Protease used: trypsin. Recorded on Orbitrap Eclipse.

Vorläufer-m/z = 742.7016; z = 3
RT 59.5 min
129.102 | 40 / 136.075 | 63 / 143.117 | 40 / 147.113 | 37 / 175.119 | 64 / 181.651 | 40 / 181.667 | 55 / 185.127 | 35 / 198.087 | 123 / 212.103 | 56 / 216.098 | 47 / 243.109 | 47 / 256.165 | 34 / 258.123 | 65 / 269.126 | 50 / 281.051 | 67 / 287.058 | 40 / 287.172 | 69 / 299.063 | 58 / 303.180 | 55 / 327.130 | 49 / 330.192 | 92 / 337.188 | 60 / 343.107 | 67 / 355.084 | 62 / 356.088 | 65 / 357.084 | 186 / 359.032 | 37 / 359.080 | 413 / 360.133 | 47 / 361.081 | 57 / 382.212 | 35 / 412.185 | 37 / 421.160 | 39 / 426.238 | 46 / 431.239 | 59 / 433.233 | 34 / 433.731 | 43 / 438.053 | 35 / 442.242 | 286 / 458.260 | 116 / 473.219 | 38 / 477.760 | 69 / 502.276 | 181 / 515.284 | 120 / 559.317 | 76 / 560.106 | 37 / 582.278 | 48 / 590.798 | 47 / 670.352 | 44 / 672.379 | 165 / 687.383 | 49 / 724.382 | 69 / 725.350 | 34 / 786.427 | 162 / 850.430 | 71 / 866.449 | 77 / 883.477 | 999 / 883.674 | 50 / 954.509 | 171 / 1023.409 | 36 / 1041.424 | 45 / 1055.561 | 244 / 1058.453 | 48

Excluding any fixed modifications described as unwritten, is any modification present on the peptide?
No.

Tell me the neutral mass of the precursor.
2225.083 Da; that is (m/z − 1.00728) times 3.

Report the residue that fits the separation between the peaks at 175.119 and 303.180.
Peak-to-peak difference 128.061; matches glutamine (Q), residue mass 128.059.

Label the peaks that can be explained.
175.119,y1
185.127,internal LA
198.087,b3-H2O
212.103,internal PN
216.098,b3
243.109,internal NQ
269.126,internal PNG
303.180,y2
382.212,internal PNGL
412.185,b5-NH3
431.239,y3
433.731,y8-NH3++
442.242,y8++
477.760,y9++
502.276,y4
670.352,y13++
672.379,y6
786.427,y7
866.449,y8-NH3
883.477,y8
954.509,y9
1041.424,b12-NH3
1055.561,y10
1058.453,b12

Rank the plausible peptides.
GSAVNQDGASNGLTAPNGLAQQR
Confidence: confident, 99%

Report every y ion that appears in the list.
y1, y2, y3, y4, y6, y7, y8, y9, y10 and y13.